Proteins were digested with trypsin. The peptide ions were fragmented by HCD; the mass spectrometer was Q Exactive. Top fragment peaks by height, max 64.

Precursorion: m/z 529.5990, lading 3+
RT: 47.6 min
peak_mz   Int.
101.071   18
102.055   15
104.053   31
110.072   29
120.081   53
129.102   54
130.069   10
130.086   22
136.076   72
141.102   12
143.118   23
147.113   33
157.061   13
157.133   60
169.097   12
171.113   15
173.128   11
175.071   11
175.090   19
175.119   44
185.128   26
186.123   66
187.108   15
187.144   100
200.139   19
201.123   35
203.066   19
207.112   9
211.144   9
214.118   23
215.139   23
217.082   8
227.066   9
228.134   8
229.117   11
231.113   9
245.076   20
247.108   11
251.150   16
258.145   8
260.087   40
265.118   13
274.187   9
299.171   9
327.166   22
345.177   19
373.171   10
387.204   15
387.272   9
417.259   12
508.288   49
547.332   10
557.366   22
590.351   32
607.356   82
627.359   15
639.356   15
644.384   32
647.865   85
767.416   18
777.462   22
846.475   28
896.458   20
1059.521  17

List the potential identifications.
ALEDVYEENHLVR - very high, 99%

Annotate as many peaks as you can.
Y immonium 136.076; a2 157.133; y1 175.119; H immonium 110.072; b2 185.128; y7 896.458; y6 767.416; y8 1059.521; E immonium 102.055; y3 387.272; y2 274.187